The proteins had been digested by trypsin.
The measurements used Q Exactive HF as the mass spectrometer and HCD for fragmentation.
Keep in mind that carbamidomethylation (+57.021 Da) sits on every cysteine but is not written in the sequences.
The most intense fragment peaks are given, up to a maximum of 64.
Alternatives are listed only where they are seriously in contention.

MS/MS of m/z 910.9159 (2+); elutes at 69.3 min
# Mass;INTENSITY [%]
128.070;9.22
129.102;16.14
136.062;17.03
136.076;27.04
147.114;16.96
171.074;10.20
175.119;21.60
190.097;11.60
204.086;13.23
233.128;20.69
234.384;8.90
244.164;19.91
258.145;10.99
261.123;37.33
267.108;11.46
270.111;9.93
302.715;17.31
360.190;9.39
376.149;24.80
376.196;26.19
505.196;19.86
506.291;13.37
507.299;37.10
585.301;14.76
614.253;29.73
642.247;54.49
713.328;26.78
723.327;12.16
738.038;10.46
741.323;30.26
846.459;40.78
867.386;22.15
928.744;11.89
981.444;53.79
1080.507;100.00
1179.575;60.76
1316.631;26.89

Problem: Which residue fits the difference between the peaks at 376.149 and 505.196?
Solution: It works out to 129.047, which fits glutamate (E) (residue mass 129.043).

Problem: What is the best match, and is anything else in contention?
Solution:
1. PYDEHVVNFQTDNSR 0.99

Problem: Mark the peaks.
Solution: y1 at 175.12; y3 at 376.20; y7 at 867.39; y8 at 981.44; y9 at 1080.51; y10 at 1179.58; y11 at 1316.63; b2 at 261.12; b3 at 376.15; b4 at 505.20; b5 at 642.25; b6 at 741.32; b12++ at 723.33; a2 at 233.13; a5 at 614.25; a6 at 713.33; internal EH at 267.11; immonium Y at 136.08

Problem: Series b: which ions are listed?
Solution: b2, b3, b4, b5, b6 and b12.

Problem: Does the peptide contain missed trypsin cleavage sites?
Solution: Count: 0.

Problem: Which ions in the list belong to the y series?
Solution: y1, y3, y7, y8, y9, y10 and y11.

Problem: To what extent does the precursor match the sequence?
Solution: theoretical_mz=910.9135; error=+2.6 ppm.